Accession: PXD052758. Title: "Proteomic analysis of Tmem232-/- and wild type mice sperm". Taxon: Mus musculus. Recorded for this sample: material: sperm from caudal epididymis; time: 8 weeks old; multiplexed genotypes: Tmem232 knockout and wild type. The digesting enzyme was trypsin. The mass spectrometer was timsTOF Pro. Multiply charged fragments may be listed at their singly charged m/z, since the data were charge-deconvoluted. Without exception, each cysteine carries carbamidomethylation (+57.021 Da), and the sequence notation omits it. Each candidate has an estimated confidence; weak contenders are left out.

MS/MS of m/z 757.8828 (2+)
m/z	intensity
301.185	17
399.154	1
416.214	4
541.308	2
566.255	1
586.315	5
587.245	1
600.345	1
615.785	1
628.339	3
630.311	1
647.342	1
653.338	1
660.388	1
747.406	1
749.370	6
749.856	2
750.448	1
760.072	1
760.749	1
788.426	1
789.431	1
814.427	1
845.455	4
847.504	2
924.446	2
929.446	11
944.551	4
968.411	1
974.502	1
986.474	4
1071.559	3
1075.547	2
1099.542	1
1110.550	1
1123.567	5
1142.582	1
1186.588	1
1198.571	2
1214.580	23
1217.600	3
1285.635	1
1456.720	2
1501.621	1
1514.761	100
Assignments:
301.19  y3
416.21  y4
586.32  y6
541.31  b5
628.34  b6
814.43  b7
929.45  b8
986.47  b9
1099.54  b10
1214.58  b11
600.35  a6
1071.56  a10
1186.59  a11
749.37  p-NH3^2+
1514.76  p
Matches: {"RPSSISWDGLDPGK": "99%"}
Modified residues: none
Molecular formula: C66H103N19O22
Calculated monoisotopic mass: 1513.7525 Da
Intensity explained: 79%
Source protein: Phosphatidylethanolamine-binding protein 1 (Pebp1, P70296)
Species: Mus musculus
Precursor neutral mass: 1513.751 Da
Order not fixed by the main ion series: R1-I5, P12-K14